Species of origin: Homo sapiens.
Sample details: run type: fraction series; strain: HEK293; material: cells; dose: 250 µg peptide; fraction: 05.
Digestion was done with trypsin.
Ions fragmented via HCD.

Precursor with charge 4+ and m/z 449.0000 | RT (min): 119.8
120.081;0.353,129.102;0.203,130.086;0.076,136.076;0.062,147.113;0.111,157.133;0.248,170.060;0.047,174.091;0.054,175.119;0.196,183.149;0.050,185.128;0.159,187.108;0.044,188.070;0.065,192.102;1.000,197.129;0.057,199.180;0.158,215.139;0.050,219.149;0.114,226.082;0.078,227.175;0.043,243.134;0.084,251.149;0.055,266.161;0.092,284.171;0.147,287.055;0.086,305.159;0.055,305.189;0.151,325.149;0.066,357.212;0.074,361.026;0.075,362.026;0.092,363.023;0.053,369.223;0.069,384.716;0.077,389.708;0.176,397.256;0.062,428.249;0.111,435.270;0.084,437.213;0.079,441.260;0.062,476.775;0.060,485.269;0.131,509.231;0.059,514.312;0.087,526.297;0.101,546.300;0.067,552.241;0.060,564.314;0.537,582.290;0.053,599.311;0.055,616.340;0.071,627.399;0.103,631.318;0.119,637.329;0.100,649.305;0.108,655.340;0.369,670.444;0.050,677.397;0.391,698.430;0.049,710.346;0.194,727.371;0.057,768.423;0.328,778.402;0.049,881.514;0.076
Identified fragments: 147.113 y1, 284.171 y2, 397.256 y3, 526.297 y4, 655.340 y5, 768.423 y6, 384.716 y6²⁺, 881.514 y7, 441.260 y7²⁺, 476.775 y8²⁺, 357.212 b3, 428.249 b4, 485.269 b5, 599.311 b6, 727.371 b7, 129.102 y1-H2O, 130.086 y1-NH3, 266.161 y2-H2O, 637.329 y5-H2O, 582.290 b6-NH3, 710.346 b7-NH3, 509.231 internal EELH
Ranking: {"KLDAGNQLALIEELHK with an M+1 precursor": "leaning, 75%", "KLDAGNQ(deam)LALIEELHK": "doubtful, 10%"}
A deamidated peptide is hard to tell from a heavier isotope of the unmodified one.
Species: Homo sapiens
Neutral mass: 1791.971 Da (M+1 peak)